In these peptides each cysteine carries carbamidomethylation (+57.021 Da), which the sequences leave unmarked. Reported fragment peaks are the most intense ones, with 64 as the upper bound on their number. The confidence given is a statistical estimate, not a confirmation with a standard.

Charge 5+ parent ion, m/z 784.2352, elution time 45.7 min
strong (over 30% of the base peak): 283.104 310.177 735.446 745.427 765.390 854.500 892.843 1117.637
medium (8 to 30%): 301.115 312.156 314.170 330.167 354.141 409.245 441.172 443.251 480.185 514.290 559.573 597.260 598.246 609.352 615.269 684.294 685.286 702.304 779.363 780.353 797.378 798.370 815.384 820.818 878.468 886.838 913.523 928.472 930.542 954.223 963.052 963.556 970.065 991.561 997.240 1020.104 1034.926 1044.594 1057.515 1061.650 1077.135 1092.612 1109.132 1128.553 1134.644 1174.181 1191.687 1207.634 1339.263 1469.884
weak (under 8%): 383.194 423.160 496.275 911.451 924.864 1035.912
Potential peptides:
- EGNASGVSLLEALDTILPPTRPTDKPLRLPLQDVYK - probable, 90%
Formula: C175H290N46O55
Calculated monoisotopic mass: 3916.1310 Da
Intensity explained: 72%
Bond coverage: 17 of 35
Peak identities:
- 310.177: y2
- 409.245: y3
- 1469.884: y12
- 735.446: y12²⁺
- 970.065: y16²⁺
- 1117.637: y19²⁺
- 745.427: y19³⁺
- 1174.181: y20²⁺
- 820.818: y21³⁺
- 854.500: y22³⁺
- 892.843: y23³⁺
- 930.542: y24³⁺
- 954.223: y25³⁺
- 997.240: y26³⁺
- 1034.926: y27³⁺
- 1134.644: y30³⁺
- 301.115: b3
- 615.269: b7
- 702.304: b8
- 815.384: b9
- 928.472: b10
- 1057.515: b11
- 1128.553: b12
- 1109.132: y19-NH3²⁺
- 283.104: b3-H2O
- 354.141: b4-H2O
- 441.172: b5-H2O
- 597.260: b7-H2O
- 598.246: b7-NH3
- 684.294: b8-H2O
- 685.286: b8-NH3
- 797.378: b9-H2O
- 798.370: b9-NH3
- 911.451: b10-NH3
- 312.156: int. LDT-H2O
- 314.170: int. LEA
- 330.167: int. LDT
- 443.251: int. SLLE

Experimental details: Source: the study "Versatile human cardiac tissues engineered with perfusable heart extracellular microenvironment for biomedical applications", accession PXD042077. Source organism: Sus scrofa domesticus. The sample: material: decellularized heart extracellular matrix hydrogel. The protease here was trypsin. Measured on Q Exactive HF (HCD).